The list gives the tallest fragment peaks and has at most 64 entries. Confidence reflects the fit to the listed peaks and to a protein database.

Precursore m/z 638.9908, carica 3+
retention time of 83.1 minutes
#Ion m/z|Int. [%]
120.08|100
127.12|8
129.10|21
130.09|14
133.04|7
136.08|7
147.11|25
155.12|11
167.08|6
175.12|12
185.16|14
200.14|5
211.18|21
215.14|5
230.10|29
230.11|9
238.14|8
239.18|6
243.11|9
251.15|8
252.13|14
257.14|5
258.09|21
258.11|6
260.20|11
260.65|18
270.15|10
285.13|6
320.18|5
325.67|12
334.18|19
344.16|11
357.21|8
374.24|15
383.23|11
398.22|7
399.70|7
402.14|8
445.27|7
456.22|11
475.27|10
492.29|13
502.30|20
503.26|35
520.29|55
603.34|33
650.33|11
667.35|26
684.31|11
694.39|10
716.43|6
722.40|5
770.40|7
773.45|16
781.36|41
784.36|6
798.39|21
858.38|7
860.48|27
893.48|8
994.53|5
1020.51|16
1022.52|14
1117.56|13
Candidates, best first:
1. [Delta:H(2)C(2)]-KDIHFMPC[Carbamidomethyl]SGLTGANIK: 45%
2. [Delta:H(2)C(2)]-KDIHFMPC[Carbamidomethyl]SGLTGANLK: 45%
The I/L forms fit the peaks equally well.
Neutral mass: 1913.951 Da
Annotation (top candidate):
120.08  immonium F
127.12  a1
129.10  y1-H2O
130.09  y1-NH3
133.04  immonium C(cam)
147.11  y1
155.12  b1
215.14  int LT
230.10  int PC[Carbamidomethyl]-CO
230.11  int TGA
243.11  int GAN
251.15  int IH
252.13  b2-H2O
257.14  int HF-CO
258.09  int PC[Carbamidomethyl]
260.20  y2
260.65  b4^2
270.15  b2
285.13  int HF
325.67  b5-NH3^2
334.18  b5^2
344.16  int TGAN
357.21  y3-NH3
374.24  y3
383.23  b3
398.22  int IHF
399.70  b6^2
402.14  int PC[Carbamidomethyl]SG
445.27  y4
492.29  a4
502.30  y5
503.26  b4-NH3
520.29  b4
603.34  y6
650.33  b5-NH3
667.35  b5
716.43  y7
770.40  a6
773.45  y8
781.36  b6-NH3
798.39  b6
860.48  y9
1020.51  y10
1117.56  y11

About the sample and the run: The sample comes from Homo sapiens. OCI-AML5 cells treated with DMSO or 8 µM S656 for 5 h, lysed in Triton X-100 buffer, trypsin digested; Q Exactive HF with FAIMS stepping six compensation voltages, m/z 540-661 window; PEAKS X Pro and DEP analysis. The sample: strain: OCI-AML5; material: cells. Digestion protease: trypsin. Spectra were acquired by HCD fragmentation; the instrument was Q Exactive HF.